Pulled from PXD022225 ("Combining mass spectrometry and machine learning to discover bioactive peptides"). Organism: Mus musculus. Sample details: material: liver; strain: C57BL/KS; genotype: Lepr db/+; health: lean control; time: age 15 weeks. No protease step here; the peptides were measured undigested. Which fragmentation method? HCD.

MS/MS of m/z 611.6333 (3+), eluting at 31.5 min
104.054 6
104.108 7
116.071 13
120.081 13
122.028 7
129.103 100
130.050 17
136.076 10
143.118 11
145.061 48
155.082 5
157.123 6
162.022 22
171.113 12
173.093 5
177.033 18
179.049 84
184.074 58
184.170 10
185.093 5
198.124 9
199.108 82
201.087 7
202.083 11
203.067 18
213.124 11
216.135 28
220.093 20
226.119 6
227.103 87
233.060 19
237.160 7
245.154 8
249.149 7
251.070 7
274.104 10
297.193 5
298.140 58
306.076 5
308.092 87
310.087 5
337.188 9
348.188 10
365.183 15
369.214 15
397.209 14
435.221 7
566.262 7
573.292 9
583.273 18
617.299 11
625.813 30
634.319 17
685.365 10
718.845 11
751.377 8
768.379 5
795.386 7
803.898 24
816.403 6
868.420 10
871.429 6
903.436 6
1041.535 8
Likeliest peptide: PEAVADVRQSVDMSKNS
Certainty: secure
Other candidates: -
Elemental formula: C74H125N23O29S
Precursor error: +2.5 ppm
Backbone bonds with an ion: 9 of 16
Measured neutral mass: 1831.878 Da
Peak annotations: 227.10 (b2) | 199.11 (a2) | 298.14 (b3) | 625.81 (y11++) | 803.90 (y15++) | 220.09 (y2) | 583.27 (b6) | 203.07 (y2-NH3) | 634.32 (b12++) | 369.21 (a4) | 397.21 (b4) | 202.08 (y2-H2O) | 718.85 (y13++) | 617.30 (y11-NH3++) | 348.19 (y3) | 868.42 (y16++) | 566.26 (y5) | 795.39 (y15-NH3++) | 435.22 (y4) | 104.05 (immonium M) | 768.38 (y14++)